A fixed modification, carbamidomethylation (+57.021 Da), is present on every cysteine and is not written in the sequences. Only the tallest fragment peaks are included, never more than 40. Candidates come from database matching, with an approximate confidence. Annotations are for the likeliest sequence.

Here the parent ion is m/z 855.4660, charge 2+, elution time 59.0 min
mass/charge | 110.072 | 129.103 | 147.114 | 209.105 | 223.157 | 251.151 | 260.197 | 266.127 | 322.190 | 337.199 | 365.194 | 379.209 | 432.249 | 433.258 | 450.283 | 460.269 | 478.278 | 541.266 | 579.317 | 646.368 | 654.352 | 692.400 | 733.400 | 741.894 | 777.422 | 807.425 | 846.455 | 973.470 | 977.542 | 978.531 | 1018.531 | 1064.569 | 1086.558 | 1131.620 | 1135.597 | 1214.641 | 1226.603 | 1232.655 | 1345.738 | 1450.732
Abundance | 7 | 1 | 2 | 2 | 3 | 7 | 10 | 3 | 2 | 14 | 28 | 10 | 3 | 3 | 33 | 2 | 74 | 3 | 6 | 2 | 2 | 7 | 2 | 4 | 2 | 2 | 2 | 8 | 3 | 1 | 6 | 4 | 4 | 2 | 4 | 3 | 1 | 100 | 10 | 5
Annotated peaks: y1 147.114 | y2 260.197 | y4 432.249 | y5 579.317 | y6 692.400 | y7 807.425 | y10 1064.569 | y11 1135.597 | y12 1232.655 | y13 1345.738 | y15++ 777.422 | b4 365.194 | b5 478.278 | b7 646.368 | b8 733.400 | b11 1018.531 | b12 1131.620 | b15 1450.732 | y12-H2O 1214.641 | b5-H2O 460.269 | a2 129.103 | a4 337.199 | a5 450.283 | prec-H2O++ 846.455 | internal-AH 209.105 | internal-HL-CO 223.157 | internal-HL 251.151 | internal-GAH 266.127 | internal-AHL 322.190 | internal-GAHL 379.209 | internal-PASGLD 541.266 | immonium H 110.072
Best candidate: VGAHLPASGLDIFGDLK
Confidence: secure
PTMs: none | Chemical formula: C78H124N20O23 | Monoisotopic mass: 1708.9148 Da | Error: +1.5 ppm | Cleavages seen: 12 of 16 | Measured neutral mass: 1708.917 Da

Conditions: Organism(s): Homo sapiens. The fragments were produced by HCD.